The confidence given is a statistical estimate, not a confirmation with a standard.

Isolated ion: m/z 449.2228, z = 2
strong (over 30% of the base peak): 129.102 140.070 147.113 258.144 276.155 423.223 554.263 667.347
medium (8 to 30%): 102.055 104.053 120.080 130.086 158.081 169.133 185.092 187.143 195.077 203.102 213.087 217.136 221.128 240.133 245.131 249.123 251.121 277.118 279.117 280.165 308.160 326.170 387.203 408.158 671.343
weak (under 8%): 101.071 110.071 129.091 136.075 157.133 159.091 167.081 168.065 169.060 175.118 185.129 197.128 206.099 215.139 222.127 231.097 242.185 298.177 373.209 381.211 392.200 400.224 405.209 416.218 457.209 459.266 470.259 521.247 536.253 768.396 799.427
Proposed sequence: ETLMFEK (prob. 0.99)
Elemental formula: C40H64N8O13S
Bonds covered: 6 of 6
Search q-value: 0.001
Fragment annotation:
y1 147.113
y2 276.155
y3 423.223
y4 554.263
y5 667.347
y6 768.396
b2 231.097
y1-H2O 129.102
y1-NH3 130.086
y2-H2O 258.144
y3-H2O 405.209
y4-H2O 536.253
b2-H2O 213.087
b3-H2O 326.170
b4-H2O 457.209
a1 102.055
a2 203.102
internal-TL-CO 187.143
internal-TL-H2O 197.128
internal-TL 215.139
internal-LM-CO 217.136
internal-LM 245.131
internal-FE-CO 249.123
internal-MF-CO 251.121
internal-FE 277.118
internal-MF 279.117
internal-LMF 392.200
internal-MFE 408.158
imm(M) 104.053
imm(F) 120.080

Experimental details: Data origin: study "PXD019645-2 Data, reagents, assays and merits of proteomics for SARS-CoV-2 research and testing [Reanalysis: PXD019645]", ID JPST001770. The study provides deep-scale proteomes of cell lines used in SARS-CoV-2 research (Calu-3, Caco-2, ACE2-transfected A549 and Vero E6) and follows proteome changes in Vero E6 cells on viral infection. It also builds spectral libraries for DIA and PRM assays of SARS-CoV-2 proteins. Digestion protease: trypsin. Spectrometer: Orbitrap Fusion Lumos.